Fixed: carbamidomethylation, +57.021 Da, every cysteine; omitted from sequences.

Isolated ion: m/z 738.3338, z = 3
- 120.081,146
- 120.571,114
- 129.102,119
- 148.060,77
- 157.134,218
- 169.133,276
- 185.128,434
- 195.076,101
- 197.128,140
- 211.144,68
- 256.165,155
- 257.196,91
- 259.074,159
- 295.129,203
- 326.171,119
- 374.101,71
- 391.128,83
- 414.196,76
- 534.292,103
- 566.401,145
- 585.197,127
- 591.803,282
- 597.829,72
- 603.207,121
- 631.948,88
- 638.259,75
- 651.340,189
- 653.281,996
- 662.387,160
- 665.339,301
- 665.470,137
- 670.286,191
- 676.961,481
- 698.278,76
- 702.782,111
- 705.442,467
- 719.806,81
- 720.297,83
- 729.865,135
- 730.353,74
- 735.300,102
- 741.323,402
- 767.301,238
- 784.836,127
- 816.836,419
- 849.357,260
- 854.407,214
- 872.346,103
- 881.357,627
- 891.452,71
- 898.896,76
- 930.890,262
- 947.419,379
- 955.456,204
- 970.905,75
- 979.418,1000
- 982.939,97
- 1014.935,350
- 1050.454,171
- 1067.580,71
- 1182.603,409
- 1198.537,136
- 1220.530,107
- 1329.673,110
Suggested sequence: LAAPVEVEEM[+15.9949]EGDNNRND[-18.0106]GR
Confidence: 65%
Lower-ranked matches: LAAPVEVEEM[+15.9949]EGD[-18.0106]NNRNDGR (10%); LAAPVEVEEM[+15.9949]E[-18.0106]GDNNRNDGR (5%); something unlisted (20%)
Peak annotations (first sequence): y17++ (979.42); y17+++ (653.28); y15++ (881.36); y18+++ (676.96); b2+ (185.13); y14++ (816.84); y17-CH4SO++ (947.42); y18++ (1014.94); y16++ (930.89); y15-CH4SO++ (849.36); y13++ (767.30); a2+ (157.13); y19++ (1050.45); b7-H2O+ (662.39); b3+ (256.17); y14-CH4SO++ (784.84); PVE internal (326.17); y12++ (702.78); y15-H2O++ (872.35); y13-CH4SO++ (735.30); y18-CH4SO++ (982.94); y16-CH4SO++ (898.90); y7++ (414.20); y17-NH3++ (970.91); y11++ (638.26)

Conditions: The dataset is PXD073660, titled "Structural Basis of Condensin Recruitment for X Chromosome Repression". Organism: Caenorhabditis elegans. Sample conditions: treatment: BS3 cross-linking; dose: 0.5 mM BS3; extract: in-gel trypsin digest of cross-linked bands. The digest was prepared with trypsin. Instrument: Orbitrap Ascend.